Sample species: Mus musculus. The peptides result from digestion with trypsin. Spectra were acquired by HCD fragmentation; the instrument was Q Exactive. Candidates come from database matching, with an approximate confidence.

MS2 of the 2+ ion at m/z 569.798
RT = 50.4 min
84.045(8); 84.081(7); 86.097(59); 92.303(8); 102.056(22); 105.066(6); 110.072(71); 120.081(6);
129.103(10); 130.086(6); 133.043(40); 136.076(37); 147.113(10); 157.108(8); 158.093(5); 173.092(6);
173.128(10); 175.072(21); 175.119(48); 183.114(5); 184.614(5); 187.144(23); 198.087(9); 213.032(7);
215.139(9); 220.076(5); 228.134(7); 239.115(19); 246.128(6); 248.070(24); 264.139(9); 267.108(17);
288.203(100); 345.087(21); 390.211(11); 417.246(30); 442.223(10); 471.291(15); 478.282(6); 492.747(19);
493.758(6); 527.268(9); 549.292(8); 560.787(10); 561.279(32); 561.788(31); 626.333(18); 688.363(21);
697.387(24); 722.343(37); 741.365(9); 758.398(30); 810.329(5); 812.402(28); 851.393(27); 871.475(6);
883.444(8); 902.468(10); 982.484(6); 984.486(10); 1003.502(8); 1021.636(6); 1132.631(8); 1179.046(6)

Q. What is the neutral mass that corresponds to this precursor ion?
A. The neutral mass is 1137.581 Da, from (m/z − 1.00728) × 2.

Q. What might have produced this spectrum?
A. RYSSLDELR (confidence 0.98)

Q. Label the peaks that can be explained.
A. [(84.045, "Imm-E-H2O"), (86.097, "Imm-L/I"), (102.056, "Imm-E"), (136.076, "Imm-Y"), (157.108, "y1-H2O"), (158.093, "y1-NH3"), (175.119, "y1"), (288.203, "y2"), (417.246, "y3"), (560.787, "parent-H2O++"), (561.279, "parent-NH3++"), (722.343, "b6"), (851.393, "b7"), (982.484, "y8")]

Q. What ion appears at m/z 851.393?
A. At m/z 851.393 the ion is b7, which denotes the first 7 residues (RYSSLDE), charge 1+.

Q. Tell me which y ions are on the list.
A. y1, y2, y3 and y8.